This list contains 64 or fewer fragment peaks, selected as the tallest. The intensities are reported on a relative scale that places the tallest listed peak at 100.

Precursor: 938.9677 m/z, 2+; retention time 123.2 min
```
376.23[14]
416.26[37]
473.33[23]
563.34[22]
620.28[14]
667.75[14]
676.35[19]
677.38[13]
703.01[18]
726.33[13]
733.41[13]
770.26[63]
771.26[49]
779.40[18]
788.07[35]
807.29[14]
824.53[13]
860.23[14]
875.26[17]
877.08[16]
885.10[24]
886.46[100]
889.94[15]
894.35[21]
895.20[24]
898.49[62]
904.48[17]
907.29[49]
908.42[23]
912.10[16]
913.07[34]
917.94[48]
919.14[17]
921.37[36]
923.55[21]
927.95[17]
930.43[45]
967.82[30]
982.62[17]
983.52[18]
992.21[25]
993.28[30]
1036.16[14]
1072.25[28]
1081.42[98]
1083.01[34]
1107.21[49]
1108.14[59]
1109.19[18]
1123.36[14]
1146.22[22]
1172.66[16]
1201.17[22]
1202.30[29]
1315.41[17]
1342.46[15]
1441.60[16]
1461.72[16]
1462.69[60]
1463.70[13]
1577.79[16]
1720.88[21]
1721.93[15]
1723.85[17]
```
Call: [TMT6plex]-ADFLSNDDYAVYVR
ID confidence: very likely, 90%
Modifications: a TMT 6/10/11-plex tag on the N-terminus | Elemental formula: C82[13C]4H126N19[15N]O27 | Bond coverage: 5 of 13 | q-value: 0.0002 | Source protein: E3 ubiquitin-protein ligase HERC2 (HERC2, O95714) | Location: 2555-2568 | Neutral mass: 1875.921 Da | Residues whose order the peaks leave open: A1-D2, F3-L4, S5-N6, Y9-R14
Labelled peaks:
```
376.23[14] ?
416.26[37] b(2)
473.33[23] ?
563.34[22] ?
620.28[14] ?
667.75[14] ?
676.35[19] b(4)
677.38[13] ?
703.01[18] ?
726.33[13] ?
733.41[13] ?
770.26[63] y(6)
771.26[49] ?
779.40[18] ?
788.07[35] ?
807.29[14] ?
824.53[13] ?
860.23[14] b(6)-NH3
875.26[17] ?
877.08[16] b(6)
885.10[24] y(7)
886.46[100] ?
889.94[15] ?
894.35[21] ?
895.20[24] ?
898.49[62] ?
904.48[17] ?
907.29[49] ?
908.42[23] ?
912.10[16] ?
913.07[34] ?
917.94[48] ?
919.14[17] ?
921.37[36] ?
923.55[21] ?
927.95[17] ?
930.43[45] ?
967.82[30] ?
982.62[17] ?
983.52[18] ?
992.21[25] b(7)
993.28[30] ?
1036.16[14] ?
1072.25[28] ?
1081.42[98] ?
1083.01[34] ?
1107.21[49] b(8)
1108.14[59] ?
1109.19[18] ?
1123.36[14] ?
1146.22[22] ?
1172.66[16] ?
1201.17[22] y(10)
1202.30[29] ?
1315.41[17] ?
1342.46[15] ?
1441.60[16] ?
1461.72[16] ?
1462.69[60] ?
1463.70[13] ?
1577.79[16] ?
1720.88[21] ?
1721.93[15] ?
1723.85[17] ?
```

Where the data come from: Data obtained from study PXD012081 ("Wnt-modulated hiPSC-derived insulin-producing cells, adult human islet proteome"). Source species: Homo sapiens. Experimental condition: run type: fraction series; material: hiPSC-derived pancreatic endocrine cells and adult pancreatic islets (mixed in TMT pool); extract: basic pH reversed-phase peptide fraction. Cleaved with trypsin. Instrument and fragmentation method: Orbitrap Fusion, CID. Fragment masses are of low resolution, good to about 0.5 m/z.